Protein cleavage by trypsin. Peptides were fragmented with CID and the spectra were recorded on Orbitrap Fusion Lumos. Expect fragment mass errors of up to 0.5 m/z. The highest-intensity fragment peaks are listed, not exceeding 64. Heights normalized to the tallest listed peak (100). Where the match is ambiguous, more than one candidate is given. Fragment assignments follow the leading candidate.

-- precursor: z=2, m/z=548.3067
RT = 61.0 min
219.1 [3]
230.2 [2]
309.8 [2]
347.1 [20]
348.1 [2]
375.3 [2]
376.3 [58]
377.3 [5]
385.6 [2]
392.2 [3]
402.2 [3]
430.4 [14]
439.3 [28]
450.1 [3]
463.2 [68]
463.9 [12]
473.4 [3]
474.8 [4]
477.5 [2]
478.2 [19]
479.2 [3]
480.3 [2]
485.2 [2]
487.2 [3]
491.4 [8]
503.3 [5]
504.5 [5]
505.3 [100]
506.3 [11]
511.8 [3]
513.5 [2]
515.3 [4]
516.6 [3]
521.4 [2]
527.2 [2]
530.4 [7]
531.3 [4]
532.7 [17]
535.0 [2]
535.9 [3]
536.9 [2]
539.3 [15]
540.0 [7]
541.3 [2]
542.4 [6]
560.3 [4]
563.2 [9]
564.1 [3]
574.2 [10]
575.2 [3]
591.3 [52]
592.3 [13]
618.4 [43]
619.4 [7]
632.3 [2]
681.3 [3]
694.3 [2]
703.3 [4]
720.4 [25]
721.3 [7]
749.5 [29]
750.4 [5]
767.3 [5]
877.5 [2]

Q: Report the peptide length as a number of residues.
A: Length: 7 residues.

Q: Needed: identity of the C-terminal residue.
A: K (lysine).

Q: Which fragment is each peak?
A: y1 +K(+229.16) 376.3, y2 +E 505.3, y3 +L 618.4, y4 +M 749.5, y5 +Q 877.5, y5^2 439.3, y6^2 +A 474.8, b2 +FA 219.1, b3 +Q 347.1, b4 +M 478.2, b5 +L 591.3, b6 +E 720.4, y5-H2O^2 430.4, b5-NH3 574.2, b6-NH3 703.3, parent-H2O^2 539.3, y1+i 377.3, b4+i 479.2, y2+i 506.3, b5-NH3+i 575.2, b5+i 592.3, y3+i 619.4, b6+i 721.3, y4+i 750.4

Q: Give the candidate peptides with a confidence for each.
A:
1. FAQMLEK(+229.16): 99%